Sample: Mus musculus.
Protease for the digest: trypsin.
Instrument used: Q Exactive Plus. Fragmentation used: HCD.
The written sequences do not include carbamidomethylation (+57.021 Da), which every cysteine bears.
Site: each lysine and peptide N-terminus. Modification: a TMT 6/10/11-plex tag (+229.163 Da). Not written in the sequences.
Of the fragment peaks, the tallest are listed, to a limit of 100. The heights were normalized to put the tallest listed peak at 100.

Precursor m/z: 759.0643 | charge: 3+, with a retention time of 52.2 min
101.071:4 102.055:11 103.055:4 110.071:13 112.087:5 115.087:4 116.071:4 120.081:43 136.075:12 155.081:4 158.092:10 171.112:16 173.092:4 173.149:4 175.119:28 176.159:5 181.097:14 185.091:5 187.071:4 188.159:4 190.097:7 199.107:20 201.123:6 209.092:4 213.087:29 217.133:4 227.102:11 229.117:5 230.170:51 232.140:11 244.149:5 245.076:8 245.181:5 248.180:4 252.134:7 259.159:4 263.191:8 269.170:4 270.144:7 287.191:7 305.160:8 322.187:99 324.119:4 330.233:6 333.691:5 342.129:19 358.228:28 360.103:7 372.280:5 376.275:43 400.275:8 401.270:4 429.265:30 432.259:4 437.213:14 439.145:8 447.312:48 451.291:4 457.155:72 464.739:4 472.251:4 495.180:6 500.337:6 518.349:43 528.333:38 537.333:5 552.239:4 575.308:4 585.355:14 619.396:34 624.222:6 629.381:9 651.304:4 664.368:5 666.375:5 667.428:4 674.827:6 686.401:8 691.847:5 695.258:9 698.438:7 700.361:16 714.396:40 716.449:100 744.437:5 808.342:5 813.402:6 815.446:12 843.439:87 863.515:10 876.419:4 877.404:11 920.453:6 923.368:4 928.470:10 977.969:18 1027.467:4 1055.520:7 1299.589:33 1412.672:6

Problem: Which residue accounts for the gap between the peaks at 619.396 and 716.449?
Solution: The spacing of 97.053 matches proline (P), whose residue mass is 97.053.

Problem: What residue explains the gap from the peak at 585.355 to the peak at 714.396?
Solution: The match is glutamate (E): gap 129.041, residue mass 129.043.

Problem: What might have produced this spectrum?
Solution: QAVGEEPDEDLFPTAAK [very high, 99%]

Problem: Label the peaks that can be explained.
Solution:
101.071: Q immonium
102.055: E immonium
120.081: F immonium
155.081: internal TA-H2O
171.112: internal AV
173.092: internal TA
181.097: internal PT-H2O
185.091: internal PD-CO
187.071: internal GE
199.107: internal PT
201.123: internal DL-CO
209.092: internal EP-H2O
213.087: internal PD
227.102: internal EP
229.117: internal DL
230.170: cleaved tag
245.076: internal DE
252.134: internal PTA-H2O
270.144: internal PTA
324.119: internal EPD-H2O
330.233: a1+
342.129: internal EPD
358.228: b1+
360.103: internal DED
376.275: y1+
401.270: a2+
429.265: b2+
432.259: y6++
447.312: y2+
457.155: internal PDED
500.337: a3+
518.349: y3+
528.333: b3+
585.355: b4+
619.396: y4+
686.401: a5+
698.438: y5-H2O+
714.396: b5+
716.449: y5+
815.446: a6+
843.439: b6+
863.515: y6+
1055.520: b8+
1299.589: b10+
1412.672: b11+

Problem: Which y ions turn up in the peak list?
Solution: y1, y2, y3, y4, y5 and y6.

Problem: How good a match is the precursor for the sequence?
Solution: Theoretical m/z = 759.0668, thus error = -3.3 ppm.

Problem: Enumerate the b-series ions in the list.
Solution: b1, b2, b3, b4, b5, b6, b8, b10 and b11.